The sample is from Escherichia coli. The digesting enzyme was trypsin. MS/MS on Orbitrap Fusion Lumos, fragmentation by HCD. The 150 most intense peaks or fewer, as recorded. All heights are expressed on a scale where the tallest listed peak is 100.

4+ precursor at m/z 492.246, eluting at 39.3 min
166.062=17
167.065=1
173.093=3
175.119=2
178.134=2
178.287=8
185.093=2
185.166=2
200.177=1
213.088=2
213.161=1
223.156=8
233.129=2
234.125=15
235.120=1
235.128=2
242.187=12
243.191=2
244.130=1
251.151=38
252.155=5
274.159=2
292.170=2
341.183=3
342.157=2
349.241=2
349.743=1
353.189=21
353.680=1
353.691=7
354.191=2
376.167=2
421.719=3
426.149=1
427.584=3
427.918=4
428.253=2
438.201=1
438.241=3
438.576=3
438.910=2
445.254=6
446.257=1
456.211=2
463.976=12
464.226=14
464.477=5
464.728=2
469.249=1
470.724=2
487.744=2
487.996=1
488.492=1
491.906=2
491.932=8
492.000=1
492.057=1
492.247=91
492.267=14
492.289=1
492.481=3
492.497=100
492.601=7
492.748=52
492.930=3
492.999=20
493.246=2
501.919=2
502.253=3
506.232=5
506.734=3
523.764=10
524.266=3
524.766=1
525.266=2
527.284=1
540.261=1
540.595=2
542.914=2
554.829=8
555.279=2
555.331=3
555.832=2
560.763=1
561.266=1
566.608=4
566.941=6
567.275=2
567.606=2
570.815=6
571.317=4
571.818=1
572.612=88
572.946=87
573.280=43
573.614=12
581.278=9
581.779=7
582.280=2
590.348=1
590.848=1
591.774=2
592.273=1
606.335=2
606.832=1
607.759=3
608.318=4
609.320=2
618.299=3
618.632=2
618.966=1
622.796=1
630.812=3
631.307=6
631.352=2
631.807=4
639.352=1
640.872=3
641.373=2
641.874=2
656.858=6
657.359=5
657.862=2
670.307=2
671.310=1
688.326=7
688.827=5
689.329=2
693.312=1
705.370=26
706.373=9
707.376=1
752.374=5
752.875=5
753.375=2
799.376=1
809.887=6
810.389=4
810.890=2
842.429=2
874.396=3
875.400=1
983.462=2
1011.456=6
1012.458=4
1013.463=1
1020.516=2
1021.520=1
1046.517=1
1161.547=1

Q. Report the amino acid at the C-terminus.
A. R, arginine.

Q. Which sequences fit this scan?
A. IHPDKDVDGFHPYNVGR
ID confidence: very high
Other contenders: none in contention

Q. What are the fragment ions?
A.
175.119  y1
185.093  int(PD-CO)
213.088  int(PD)
223.156  a2
235.120  int(HP)
244.130  int(DK)
251.151  b2
252.155  b2 13C
341.183  int(PDK)
342.157  int(GFH)
353.189  y6++
353.680  b6++
353.691  y6++ 13C
354.191  y6++ 13C2
421.719  y7++
445.254  y4
446.257  y4 13C
456.211  int(PDKD)
463.976  y16++++
464.226  y16++++ 13C
464.477  y16++++ 13C2
464.728  y16++++ 13C3
487.744  precursor-H2O++++
487.996  precursor-H2O++++ 13C
492.247  precursor++++
501.919  y13+++
502.253  y13+++ 13C
523.764  y9++
524.266  y9++ 13C
524.766  y9++ 13C2
525.266  y9++ 13C3
540.261  y14+++
540.595  y14+++ 13C
555.279  int(PDKDV)
572.612  y15+++
572.946  y15+++ 13C
573.280  y15+++ 13C2
573.614  y15+++ 13C3
581.278  y10++
581.779  y10++ 13C
582.280  y10++ 13C2
608.318  y5
609.320  y5 13C
618.299  y16+++
618.632  y16+++ 13C
618.966  y16+++ 13C2
622.796  b11-NH3++
630.812  y11++
631.307  b11++
631.807  b11++ 13C
670.307  int(PDKDVD)
671.310  int(PDKDVD) 13C
688.326  y12++
688.827  y12++ 13C
689.329  y12++ 13C2
705.370  y6
706.373  y6 13C
707.376  y6 13C2
752.374  y13++
752.875  y13++ 13C
753.375  y13++ 13C2
809.887  y14++
810.389  y14++ 13C
810.890  y14++ 13C2
842.429  y7
1046.517  y9
1161.547  y10